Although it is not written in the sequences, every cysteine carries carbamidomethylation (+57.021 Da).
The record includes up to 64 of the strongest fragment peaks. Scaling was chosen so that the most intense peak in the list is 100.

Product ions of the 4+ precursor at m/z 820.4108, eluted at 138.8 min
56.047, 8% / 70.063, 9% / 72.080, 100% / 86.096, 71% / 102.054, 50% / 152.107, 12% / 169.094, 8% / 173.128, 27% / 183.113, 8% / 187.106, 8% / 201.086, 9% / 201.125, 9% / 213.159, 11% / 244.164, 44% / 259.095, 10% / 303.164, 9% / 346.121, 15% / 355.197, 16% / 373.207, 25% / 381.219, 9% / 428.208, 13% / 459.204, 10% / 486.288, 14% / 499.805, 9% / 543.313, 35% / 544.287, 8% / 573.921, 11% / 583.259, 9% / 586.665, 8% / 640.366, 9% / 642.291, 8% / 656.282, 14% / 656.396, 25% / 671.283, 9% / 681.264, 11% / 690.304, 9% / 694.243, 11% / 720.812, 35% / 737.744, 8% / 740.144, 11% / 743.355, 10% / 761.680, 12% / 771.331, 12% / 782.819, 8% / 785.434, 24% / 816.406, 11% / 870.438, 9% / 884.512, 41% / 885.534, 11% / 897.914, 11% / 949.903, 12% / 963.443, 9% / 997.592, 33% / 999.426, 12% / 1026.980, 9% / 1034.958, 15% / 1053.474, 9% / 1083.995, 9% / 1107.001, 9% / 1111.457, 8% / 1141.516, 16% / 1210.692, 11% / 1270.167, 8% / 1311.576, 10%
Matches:
1) VTEDSHVLDEGEEVSEELANVLVELGIEPK: high, 90%
Elemental formula: C141H228N34O55
Matched intensity: 66%
Bond coverage: 13 of 29
From protein: Large ribosomal subunit protein uL10 (rplJ, I3R884)
Location: 158-187
Observed mass: 3277.614 Da
Interpreted peaks:
y2 +PK 244.164
y3 +E 373.207
y3^2+ 187.106
y4 +I 486.288
y5 +G 543.313
y6 +L 656.396
y7 +E 785.434
y8 +V 884.512
y9 +L 997.592
y11 +NV 1210.692
b2 +VT 201.125
b12 1311.576
b12^2+ 656.282
b13^2+ +E 720.812
b18^2+ 999.426
b19^2+ +A 1034.958
b21^2+ +NV 1141.516
y3-18 355.197
b2-18 183.113
a2 173.128
internal-VL 213.159
internal-TED 346.121
internal-SEEL 459.204
imm(P) 70.063
imm(V) 72.080
imm(L/I) 86.096
imm(E) 102.054

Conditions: Sample origin: Haloferax mediterranei ATCC 33500. Recorded for this sample: strain: R-4 (ATCC 33500); material: membrane fraction (detergent micelles); genotype: wild type; treatment: anaerobic with 50 mM nitrate (denitrifying); time: 6 days anaerobic incubation; medium: 20% salt water with 0.5% yeast extract; extract: Triton X-100 solubilised membrane proteins; method: reversed-phase peptide LC, positive ESI QTOF, Auto MS/MS. The enzyme used for digestion was trypsin. The experiment used CID for fragmentation.